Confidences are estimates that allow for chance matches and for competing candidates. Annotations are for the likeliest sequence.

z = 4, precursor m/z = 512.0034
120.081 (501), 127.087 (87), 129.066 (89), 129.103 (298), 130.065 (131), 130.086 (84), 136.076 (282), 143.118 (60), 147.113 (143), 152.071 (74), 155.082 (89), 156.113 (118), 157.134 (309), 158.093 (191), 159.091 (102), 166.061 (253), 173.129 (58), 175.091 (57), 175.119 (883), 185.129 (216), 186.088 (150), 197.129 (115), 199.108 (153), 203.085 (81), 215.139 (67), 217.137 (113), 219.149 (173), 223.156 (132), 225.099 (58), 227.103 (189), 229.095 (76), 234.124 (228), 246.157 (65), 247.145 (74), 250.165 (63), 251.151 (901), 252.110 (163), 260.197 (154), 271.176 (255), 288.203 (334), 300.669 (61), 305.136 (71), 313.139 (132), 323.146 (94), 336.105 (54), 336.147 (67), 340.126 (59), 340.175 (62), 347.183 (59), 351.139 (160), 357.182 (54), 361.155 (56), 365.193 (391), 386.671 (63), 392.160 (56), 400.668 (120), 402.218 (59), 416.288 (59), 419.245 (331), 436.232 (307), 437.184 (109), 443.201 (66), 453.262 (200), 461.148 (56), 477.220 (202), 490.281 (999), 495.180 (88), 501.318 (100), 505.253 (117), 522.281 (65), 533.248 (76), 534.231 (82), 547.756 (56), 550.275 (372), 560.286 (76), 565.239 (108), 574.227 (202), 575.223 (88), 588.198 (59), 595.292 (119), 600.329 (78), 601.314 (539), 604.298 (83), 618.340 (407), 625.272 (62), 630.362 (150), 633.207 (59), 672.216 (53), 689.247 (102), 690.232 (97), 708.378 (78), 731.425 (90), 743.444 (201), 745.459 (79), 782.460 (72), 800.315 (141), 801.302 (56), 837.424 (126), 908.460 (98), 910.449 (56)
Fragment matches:
175.119 y1 +R
288.203 y2 +L
419.245 y3 +M
490.281 y4 +A
618.340 y5 +Q
731.425 y6 +I
251.151 b2 +IH
365.193 b3 +N
436.232 b4 +A
550.275 b5 +N
400.668 b7++ +PE(+23.96)
158.093 y1-NH3
271.176 y2-NH3
402.218 y3-NH3
601.314 y5-NH3
347.183 b3-H2O
533.248 b5-NH3
223.156 a2
522.281 a5
175.091 int(AM-CO)
186.088 int(NA)
197.129 int(LT-H2O)
203.085 int(AM)
215.139 int(LT)
252.110 int(HN)
323.146 int(HNA)
Assignment: IHNANPELTDGQIQAMLR, carrying an aluminium ion in place of three protons (+23.958 Da) at an undetermined site, probability 0.90

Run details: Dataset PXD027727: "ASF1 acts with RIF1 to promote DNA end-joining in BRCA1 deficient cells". Origin (species): Homo sapiens. Sample conditions: strain: HEK293T; material: cells; genotype: overexpression of SFB-tagged ASF1A; treatment: bait: SFB-ASF1A; extract: tandem affinity purification. enzyme=trypsin. Spectra were acquired by HCD fragmentation; the instrument was Q Exactive HF.